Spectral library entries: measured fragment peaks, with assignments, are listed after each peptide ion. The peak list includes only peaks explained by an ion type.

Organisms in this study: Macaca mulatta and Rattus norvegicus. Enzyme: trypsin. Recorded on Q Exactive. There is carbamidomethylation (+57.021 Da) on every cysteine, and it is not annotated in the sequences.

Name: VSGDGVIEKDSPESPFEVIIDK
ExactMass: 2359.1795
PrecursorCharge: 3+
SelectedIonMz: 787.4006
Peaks
187.1072(50) b2
217.1329(20) internal-PF-CO
226.1179(29) b3-H2O
227.1015(26) internal-PE
244.1285(21) b3
245.1296(21) internal-PF
260.0868(20) internal-SGD
262.1386(57) y2
314.1325(24) internal-SPE
359.1548(21) b4
374.1699(26) internal-PFE
375.2224(53) y3
388.1815(39) a5
398.1649(33) b5-H2O
416.1763(45) b5
473.2375(34) internal-PFEV
480.7721(40) y8 2+
488.3069(50) y4
586.3230(24) internal-PFEVI
716.4210(33) y6
863.4852(32) y7
923.4785(25) y16 2+
960.5375(100) y8
1001.5191(23) y18 2+
1047.5691(54) y9
1131.0607(34) y21 2+
1158.6113(80) y10-H2O
1273.6642(66) y11
1360.6923(38) y12
1475.7198(38) y13
$$$$
Estimated confidence: 99%